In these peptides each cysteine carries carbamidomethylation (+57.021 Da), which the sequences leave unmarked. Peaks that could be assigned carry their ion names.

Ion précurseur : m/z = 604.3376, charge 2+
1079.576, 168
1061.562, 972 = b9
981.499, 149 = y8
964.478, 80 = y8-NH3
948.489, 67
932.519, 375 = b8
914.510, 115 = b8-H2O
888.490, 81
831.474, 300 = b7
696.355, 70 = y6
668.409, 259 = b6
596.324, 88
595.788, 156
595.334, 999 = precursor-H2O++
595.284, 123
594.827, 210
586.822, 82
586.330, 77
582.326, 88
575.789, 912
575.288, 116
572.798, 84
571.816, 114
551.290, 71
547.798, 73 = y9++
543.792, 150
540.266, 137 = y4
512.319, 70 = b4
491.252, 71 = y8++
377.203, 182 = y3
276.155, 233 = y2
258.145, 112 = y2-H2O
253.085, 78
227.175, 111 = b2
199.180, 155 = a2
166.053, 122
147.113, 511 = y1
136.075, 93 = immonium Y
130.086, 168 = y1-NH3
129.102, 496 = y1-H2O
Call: ILERGVYTEK
Assignment confidence: 99%
Error: -0.2 ppm | Bonds covered: 7 of 9 | Measured neutral mass: 1206.661 Da | Stretches of unproven order: E3-R4, G5-V6

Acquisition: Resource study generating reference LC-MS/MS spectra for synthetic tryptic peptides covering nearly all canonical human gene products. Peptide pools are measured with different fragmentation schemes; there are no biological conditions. These are HCD spectra. The peptides are synthetic standards.